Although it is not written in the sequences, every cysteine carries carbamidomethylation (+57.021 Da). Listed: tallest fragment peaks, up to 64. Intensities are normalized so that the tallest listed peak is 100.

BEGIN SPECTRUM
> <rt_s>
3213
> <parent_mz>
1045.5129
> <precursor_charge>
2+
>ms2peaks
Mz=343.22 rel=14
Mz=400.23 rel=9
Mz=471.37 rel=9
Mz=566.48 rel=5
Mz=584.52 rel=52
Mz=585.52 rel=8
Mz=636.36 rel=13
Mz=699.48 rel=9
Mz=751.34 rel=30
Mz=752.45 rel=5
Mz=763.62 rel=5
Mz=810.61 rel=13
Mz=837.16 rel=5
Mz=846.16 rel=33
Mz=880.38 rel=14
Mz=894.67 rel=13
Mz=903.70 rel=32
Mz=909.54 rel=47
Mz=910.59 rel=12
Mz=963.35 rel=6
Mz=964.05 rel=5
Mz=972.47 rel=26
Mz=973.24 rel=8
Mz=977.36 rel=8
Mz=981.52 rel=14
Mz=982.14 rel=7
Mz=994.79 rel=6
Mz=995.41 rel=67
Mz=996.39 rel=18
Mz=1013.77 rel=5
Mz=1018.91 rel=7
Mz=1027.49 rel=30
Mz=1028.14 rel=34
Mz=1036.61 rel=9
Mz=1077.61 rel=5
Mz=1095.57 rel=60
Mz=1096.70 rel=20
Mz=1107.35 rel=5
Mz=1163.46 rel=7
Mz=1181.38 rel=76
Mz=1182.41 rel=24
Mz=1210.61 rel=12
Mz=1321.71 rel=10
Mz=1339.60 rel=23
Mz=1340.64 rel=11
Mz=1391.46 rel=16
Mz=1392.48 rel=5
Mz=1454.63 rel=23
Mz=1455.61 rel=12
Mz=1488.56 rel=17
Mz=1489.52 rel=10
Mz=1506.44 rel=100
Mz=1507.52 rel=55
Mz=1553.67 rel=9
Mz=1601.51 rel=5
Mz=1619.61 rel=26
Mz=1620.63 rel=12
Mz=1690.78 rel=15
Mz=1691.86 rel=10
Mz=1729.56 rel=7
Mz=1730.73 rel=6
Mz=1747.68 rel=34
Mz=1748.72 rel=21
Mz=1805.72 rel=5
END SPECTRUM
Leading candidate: FHDHVDEDGEPIDIKPVK (prob. 99%)
PTMs: none
Theoretical neutral mass: 2089.0116 Da
Precursor mass error: -0.2 ppm
Share of listed intensity explained: 86%
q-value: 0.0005
Protein: Coronin-like protein (CRN1, Q06440)
Location: 117-134
Species: Saccharomyces cerevisiae
Order taken from the database: F1-H2, G9-E10, P11-I12, P16-K18
Fragment ions: y3 (343.22) | b3 (400.23) | y4 (471.37) | y5 (584.52) | y5 M+1 (585.52) | b5 (636.36) | y6 (699.48) | b6 (751.34) | b6 M+1 (752.45) | y15²⁺ (846.16) | b7 (880.38) | y16²⁺ (903.70) | y8 (909.54) | y8 M+1 (910.59) | b17²⁺ or y17²⁺ (972.47) | b8-H2O (977.36) | b8 (995.41) | b8 M+1 (996.39) | precursor-H2O²⁺ (1036.61) | y10-H2O (1077.61) | y10 (1095.57) | y10 M+1 (1096.70) | b10-H2O (1163.46) | b10 (1181.38) | b10 M+1 (1182.41) | y11 (1210.61) | y12-H2O (1321.71) | y12 (1339.60) | y12 M+1 (1340.64) | b12 (1391.46) | b12 M+1 (1392.48) | y13 (1454.63) | y13 M+1 (1455.61) | b13-H2O (1488.56) | b13-H2O M+1 (1489.52) | b13 (1506.44) | b13 M+1 (1507.52) | y14 (1553.67) | b14-H2O (1601.51) | b14 (1619.61) | b14 M+1 (1620.63) | y15 (1690.78) | y15 M+1 (1691.86) | b15-H2O (1729.56) | b15 (1747.68) | b15 M+1 (1748.72) | y16 (1805.72)

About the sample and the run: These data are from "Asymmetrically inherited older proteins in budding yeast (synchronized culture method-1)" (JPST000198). Sample origin: Saccharomyces cerevisiae. Recorded for this sample: material: daughter cells; treatment: alpha-factor synchronization; time: one cell cycle after G1 release; fraction: fraction 5. Proteolysis was carried out with trypsin. Mass spectrometer used: LTQ Orbitrap. MS2 resolution: low (0.5 m/z tolerance).